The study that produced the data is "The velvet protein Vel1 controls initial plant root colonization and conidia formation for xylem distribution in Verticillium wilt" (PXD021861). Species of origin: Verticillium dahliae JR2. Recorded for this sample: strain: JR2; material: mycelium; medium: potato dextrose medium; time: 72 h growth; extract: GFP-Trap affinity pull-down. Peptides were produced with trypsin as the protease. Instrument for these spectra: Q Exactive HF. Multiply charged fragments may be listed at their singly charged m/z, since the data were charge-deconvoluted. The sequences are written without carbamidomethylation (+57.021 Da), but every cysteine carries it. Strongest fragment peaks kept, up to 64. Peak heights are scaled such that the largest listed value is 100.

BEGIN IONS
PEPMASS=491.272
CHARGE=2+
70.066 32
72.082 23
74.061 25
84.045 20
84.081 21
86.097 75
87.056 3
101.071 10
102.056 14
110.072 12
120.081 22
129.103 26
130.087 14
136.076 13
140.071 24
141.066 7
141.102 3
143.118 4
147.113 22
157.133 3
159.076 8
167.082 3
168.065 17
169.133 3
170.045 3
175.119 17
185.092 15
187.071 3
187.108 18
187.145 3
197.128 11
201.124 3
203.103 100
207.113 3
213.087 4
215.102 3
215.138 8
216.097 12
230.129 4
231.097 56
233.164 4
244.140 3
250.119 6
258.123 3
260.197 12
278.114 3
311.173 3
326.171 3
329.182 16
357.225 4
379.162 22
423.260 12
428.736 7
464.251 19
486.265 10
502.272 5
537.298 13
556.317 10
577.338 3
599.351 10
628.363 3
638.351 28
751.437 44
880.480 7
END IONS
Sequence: TELTNYIK
Certainty: 90%
Chemical formula: C44H72N10O15
Matched intensity: 65%
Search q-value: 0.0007
Protein: mitochondrial processing peptidase (BJF96_g809, A0A2J8CFV5)
Residues: 205-212
Protein's organism: Verticillium dahliae
Precursor neutral mass: 980.529 Da
Peak identities: 203.103: a2+ | 86.097: immonium L/I | 231.097: b2+ | 751.437: y6+ | 638.351: y5+ | 129.103: y1-H2O+ | 74.061: a1+ | 379.162: internal-TNY | 147.113: y1+ | 84.081: immonium K-NH3 | 84.045: immonium E-H2O | 329.182: internal-LTN | 102.056: immonium E | 130.087: y1-NH3+ | 136.076: immonium Y | 537.298: y4+ | 216.097: internal-TN | 423.260: y3+ | 260.197: y2+ | 197.128: internal-LT-H2O | 215.138: internal-LT | 880.480: y7+ | 250.119: internal-NY-CO | 213.087: b2-H2O+ | 87.056: immonium N | 187.145: internal-LT-CO | 278.114: internal-NY | 311.173: internal-LTN-H2O | 326.171: b3-H2O+